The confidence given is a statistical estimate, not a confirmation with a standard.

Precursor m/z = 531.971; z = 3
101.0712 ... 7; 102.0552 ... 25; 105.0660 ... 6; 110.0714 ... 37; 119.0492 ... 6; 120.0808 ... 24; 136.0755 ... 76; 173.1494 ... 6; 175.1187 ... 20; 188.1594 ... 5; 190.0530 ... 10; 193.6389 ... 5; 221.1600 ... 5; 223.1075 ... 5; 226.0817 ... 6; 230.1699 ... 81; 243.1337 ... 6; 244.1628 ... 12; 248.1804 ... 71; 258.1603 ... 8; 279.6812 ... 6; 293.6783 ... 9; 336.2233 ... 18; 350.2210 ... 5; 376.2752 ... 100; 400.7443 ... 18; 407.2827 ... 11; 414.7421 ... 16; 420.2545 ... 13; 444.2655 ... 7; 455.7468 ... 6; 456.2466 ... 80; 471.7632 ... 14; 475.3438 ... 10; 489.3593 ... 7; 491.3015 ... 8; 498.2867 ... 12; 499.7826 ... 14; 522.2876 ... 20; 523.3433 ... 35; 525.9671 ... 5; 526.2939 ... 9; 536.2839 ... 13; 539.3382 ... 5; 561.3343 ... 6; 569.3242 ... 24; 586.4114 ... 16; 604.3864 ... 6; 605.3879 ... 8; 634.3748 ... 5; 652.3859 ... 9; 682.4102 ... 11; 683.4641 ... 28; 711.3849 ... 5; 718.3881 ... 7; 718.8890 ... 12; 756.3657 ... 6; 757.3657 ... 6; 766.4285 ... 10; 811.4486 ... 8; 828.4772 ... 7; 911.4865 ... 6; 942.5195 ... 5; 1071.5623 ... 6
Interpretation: (+229.16)-REALENEFK(+229.16) [firm]
Modifications: a TMT 6/10/11-plex tag on the N-terminus and a TMT 6/10/11-plex tag on K9
Theoretical neutral mass: 1592.8928 Da
Share of listed intensity explained: 42%
Cleavages seen: 8 of 8
Protein: Glutathione S-transferase omega-1 (Gsto1, O09131)
Protein positions: 143-151
Measured neutral mass: 1592.891 Da
Cleavage: one end was not made by the enzyme
Residues whose order the peaks leave open: none
Ions assigned: Imm-E = 102.0552, Imm-F = 120.0808, b1^2 = 193.6389, tag ion = 230.1699, b2^2 = 258.1603, b3^2 = 293.6783, b4^2 = 350.2210, y1 = 376.2752, b5^2 = 414.7421, b6^2 = 471.7632, b2-NH3 = 498.2867, y2 = 523.3433, precursor-H2O^3 = 525.9671, precursor-NH3^3 = 526.2939, b7^2 = 536.2839, b3-NH3 = 569.3242, y3-H2O = 634.3748, y3 = 652.3859, b4-NH3 = 682.4102, y4 = 766.4285, b5-NH3 = 811.4486, b5 = 828.4772, b6 = 942.5195, b7 = 1071.5623

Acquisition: The sample was obtained from Mus musculus. The digest was prepared with trypsin. How were the spectra acquired? On Q Exactive, using HCD.